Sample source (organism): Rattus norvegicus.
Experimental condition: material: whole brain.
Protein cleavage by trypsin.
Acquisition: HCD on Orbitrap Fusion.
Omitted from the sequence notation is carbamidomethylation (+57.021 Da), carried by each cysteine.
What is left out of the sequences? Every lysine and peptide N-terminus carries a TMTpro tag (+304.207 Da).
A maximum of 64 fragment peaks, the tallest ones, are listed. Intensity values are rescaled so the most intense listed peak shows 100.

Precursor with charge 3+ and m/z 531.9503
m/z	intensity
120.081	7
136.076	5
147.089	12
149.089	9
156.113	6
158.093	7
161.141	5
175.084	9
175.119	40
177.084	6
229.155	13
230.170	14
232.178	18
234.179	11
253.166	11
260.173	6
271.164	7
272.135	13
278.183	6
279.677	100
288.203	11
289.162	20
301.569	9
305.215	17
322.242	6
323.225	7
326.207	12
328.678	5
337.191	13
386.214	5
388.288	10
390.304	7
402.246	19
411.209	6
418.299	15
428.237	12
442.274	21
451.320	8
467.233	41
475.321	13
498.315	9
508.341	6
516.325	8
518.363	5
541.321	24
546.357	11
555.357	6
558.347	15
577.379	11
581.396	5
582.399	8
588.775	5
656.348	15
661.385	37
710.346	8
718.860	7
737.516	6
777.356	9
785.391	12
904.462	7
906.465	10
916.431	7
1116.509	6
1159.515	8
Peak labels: {"y4++": 279.677, "y7++": 467.233, "y1": 175.119, "b4": 661.385, "y4-NH3": 541.321, "y2": 289.162, "intact tag": 305.215, "y5-NH3": 656.348, "y4": 558.347, "b1": 418.299, "b2": 475.321, "y2-NH3": 272.135, "y5++": 337.191, "y3-NH3": 428.237, "y6-NH3": 785.391, "b3": 546.357, "y10-NH3": 1159.515, "y4-NH3++": 271.164, "y7-NH3": 916.431, "a1": 390.304, "y1-NH3": 158.093, "y10++": 588.775, "y5-NH3++": 328.678, "a3": 518.363}
Likeliest peptide: LGADMEDLRNR
Est. probability: 99%
Modified residues: only the fixed ones
Monoisotopic mass: 1592.8265 Da
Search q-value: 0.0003
Measured neutral mass: 1592.829 Da
Stretches of unproven order: M5-E6, L8-R9